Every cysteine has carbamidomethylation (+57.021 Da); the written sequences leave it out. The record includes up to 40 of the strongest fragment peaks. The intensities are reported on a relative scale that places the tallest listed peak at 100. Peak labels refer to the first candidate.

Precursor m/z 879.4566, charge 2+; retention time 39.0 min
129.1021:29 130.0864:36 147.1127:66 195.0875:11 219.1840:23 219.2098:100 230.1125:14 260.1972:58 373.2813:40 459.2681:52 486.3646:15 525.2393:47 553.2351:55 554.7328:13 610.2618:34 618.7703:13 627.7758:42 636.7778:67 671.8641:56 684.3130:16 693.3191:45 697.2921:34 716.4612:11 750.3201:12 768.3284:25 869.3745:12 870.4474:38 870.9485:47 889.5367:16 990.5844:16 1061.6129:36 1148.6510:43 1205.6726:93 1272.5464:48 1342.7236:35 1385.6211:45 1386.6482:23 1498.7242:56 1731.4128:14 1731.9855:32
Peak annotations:
- 147.1127: y1 +K
- 260.1972: y2 +I
- 373.2813: y3 +L
- 486.3646: y4 +L
- 889.5367: y8
- 990.5844: y9 +T
- 1061.6129: y10 +A
- 1148.6510: y11 +S
- 1205.6726: y12 +G
- 1342.7236: y13 +H
- 671.8641: y13^2
- 553.2351: b5
- 610.2618: b6 +G
- 697.2921: b7 +S
- 768.3284: b8 +A
- 869.3745: b9 +T
- 1272.5464: b13
- 636.7778: b13^2
- 1385.6211: b14 +L
- 693.3191: b14^2
- 1498.7242: b15 +L
- 129.1021: y1-H2O
- 130.0864: y1-NH3
- 750.3201: b8-H2O
- 627.7758: b13-H2O^2
- 684.3130: b14-H2O^2
- 525.2393: a5
- 870.4474: p-H2O^2
- 870.9485: p-NH3^2
- 195.0875: int(HG)
- 230.1125: int(TQ)
Peptide: ATNEHGSATSSTQLLIK (0.99)
Modified residues: none
Calculated monoisotopic mass: 1756.8955 Da
Precursor error: +1.8 ppm
Organism: Drosophila melanogaster

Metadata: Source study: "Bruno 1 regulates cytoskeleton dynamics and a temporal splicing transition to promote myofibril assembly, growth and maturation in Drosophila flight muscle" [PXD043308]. Species of origin: Drosophila melanogaster. The sample: material: flight muscle. Digest: trypsin. Data were collected with HCD fragmentation on Q Exactive HF.